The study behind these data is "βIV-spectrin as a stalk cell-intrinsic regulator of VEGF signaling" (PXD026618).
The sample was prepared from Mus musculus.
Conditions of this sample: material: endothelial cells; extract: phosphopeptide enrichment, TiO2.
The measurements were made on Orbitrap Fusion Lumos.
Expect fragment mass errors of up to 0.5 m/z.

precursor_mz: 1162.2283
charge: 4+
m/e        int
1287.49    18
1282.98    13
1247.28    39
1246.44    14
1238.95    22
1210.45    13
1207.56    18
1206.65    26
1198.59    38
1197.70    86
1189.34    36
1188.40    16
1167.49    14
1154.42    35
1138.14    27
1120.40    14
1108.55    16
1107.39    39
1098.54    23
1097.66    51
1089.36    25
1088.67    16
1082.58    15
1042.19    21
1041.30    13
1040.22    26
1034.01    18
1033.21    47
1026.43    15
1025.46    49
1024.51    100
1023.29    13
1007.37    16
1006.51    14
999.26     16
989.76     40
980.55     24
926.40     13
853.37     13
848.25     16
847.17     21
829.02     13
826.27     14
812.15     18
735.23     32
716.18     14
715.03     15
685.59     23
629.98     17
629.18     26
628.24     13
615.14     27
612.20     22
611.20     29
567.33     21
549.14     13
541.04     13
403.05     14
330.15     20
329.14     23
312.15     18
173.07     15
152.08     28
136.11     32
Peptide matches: no peptide assigned
Precursor neutral mass: 4644.884 Da